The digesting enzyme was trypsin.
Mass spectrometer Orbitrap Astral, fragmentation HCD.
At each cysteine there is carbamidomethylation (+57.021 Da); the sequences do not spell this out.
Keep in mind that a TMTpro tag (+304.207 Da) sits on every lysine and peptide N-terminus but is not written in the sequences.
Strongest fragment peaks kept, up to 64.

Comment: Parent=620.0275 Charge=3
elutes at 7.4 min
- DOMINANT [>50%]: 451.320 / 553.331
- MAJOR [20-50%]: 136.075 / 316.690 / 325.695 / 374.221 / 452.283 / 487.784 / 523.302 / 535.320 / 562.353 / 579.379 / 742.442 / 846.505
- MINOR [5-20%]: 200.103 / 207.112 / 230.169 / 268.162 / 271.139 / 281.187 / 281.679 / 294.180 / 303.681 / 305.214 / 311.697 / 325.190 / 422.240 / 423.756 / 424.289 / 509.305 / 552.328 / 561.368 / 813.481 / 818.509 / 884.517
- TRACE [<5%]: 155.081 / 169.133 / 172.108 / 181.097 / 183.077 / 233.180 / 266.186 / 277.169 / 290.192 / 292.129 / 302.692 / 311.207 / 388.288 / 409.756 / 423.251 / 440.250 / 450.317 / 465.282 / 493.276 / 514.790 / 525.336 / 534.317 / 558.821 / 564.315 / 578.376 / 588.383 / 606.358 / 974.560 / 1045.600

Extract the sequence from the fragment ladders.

With a charge of 3+, the precursor at m/z 620.0275 amounts to 1857.061 Da as a neutral molecule.

y series from the C-terminal end, starting value H2O + H+ (19.018):
y1 451.320: +432.302 = K(+304.21)
y2 579.379: +128.059 = Q
y3 742.442: +163.063 = Y
y4 813.481: +71.039 = A
y5 884.517: +71.036 = A
Last y -> MH+ (whole peptide): 973.55 = a gap of unknown composition

b ladder, starting at 1.007 for a proton, read from the N-terminus:
b1 452.283: +451.276 = F with the terminal +304.21
b2 553.331: +101.048 = T
b(n) 846.505: +293.174 = a gap that may be H + R (this step gives no order)
b(n) 974.560: +128.055 = Q
b(n) 1045.600: +71.040 = A

What the steps support is FT[gap 293.174]QAAYQK; they leave the rest open.

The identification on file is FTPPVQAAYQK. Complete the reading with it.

PPV weighs 293.174, for the gap of 293.174.
The peptide's calculated mass is 1857.065 Da.

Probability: 0.99
Explained peaks: 136.075 -> imm(Y), 172.108 -> int QA-CO, 200.103 -> int QA, 271.139 -> int QAA, 281.679 -> y2-NH3²⁺, 290.192 -> y2²⁺, 292.129 -> int YQ, 294.180 -> int PPV, 305.214 -> whole tag, 325.190 -> int PVQ, 422.240 -> int PPVQ, 424.289 -> a1, 451.320 -> y1, 452.283 -> b1, 493.276 -> int PPVQA, 525.336 -> a2, 535.320 -> b2-H2O, 553.331 -> b2, 561.368 -> y2-H2O, 562.353 -> y2-NH3, 564.315 -> int PPVQAA, 579.379 -> y2, 742.442 -> y3, 813.481 -> y4, 818.509 -> a5, 846.505 -> b5, 884.517 -> y5, 974.560 -> b6, 1045.600 -> b7